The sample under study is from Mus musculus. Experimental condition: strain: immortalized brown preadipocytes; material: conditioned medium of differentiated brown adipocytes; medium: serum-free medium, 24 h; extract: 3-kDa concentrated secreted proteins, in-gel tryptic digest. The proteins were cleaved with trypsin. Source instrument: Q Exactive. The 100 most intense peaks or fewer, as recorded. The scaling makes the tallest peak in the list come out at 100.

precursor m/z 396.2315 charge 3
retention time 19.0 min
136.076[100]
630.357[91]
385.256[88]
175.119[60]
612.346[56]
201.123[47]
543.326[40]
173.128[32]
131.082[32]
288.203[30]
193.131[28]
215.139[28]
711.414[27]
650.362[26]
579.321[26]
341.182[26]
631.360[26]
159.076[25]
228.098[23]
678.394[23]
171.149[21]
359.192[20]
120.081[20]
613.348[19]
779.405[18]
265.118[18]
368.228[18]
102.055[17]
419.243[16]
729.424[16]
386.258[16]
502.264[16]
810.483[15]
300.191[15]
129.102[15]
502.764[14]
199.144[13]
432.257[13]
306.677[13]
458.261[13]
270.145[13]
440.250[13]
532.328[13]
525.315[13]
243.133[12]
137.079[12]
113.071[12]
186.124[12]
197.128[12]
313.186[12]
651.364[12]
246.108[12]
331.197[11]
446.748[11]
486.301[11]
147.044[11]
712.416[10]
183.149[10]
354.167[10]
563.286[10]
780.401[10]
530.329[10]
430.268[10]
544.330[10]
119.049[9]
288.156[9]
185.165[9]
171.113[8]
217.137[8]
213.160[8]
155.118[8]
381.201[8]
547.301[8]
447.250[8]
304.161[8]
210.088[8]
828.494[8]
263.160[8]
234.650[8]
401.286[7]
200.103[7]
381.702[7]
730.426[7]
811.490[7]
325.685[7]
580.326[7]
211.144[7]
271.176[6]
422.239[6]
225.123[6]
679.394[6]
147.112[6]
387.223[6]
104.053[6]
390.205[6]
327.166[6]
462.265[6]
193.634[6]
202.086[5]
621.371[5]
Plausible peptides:
1. ASSIVVSGTPIR, probability 0.99
Chemical formula: C51H91N15O17
Theoretical neutral mass: 1185.6717 Da
Mass error: +0.8 ppm
Bond coverage: 10 of 11
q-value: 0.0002
Protein match: Fumarylacetoacetase (Fah, P35505)
Protein positions: 163-174
Order taken from the database: A1-S2
Fragment assignments: 131.082 a2, 159.076 b2, 171.149 internal VV-28, 173.128 internal SI-28, 175.119 y1, 183.149 internal PI-28, 185.165 internal IV-28, 193.131 y3^2, 193.634 y3^2+i, 199.144 internal VV, 201.123 internal SI, 211.144 internal PI, 213.160 internal IV, 228.098 b3-18, 234.650 y4-18^2, 246.108 b3, 263.160 y5-18^2, 270.145 internal SSI-18, 271.176 y2-17, 288.156 internal SSI, 288.203 y2, 300.191 internal SIV, 306.677 y6-18^2, 331.197 a4, 341.182 b4-18, 359.192 b4, 368.228 y3-17, 385.256 y3, 386.258 y3+i, 387.223 internal SSIV, 430.268 a5, 440.250 b5-18, 458.261 b5, 486.301 y4, 525.315 y5-18, 543.326 y5, 544.330 y5+i, 612.346 y6-18, 613.348 y6-18+i, 630.357 y6, 631.360 y6+i, 711.414 y7-18, 712.416 y7-18+i, 729.424 y7, 730.426 y7+i, 810.483 y8-18, 811.490 y8-18+i, 828.494 y8
Further peaks fit a co-eluting peptide: YELEAFKER, 3+, precursor 395.54. Ions: 304.161 y2, 432.257 y3, 579.321 y4, 650.362 y5, 779.405 y6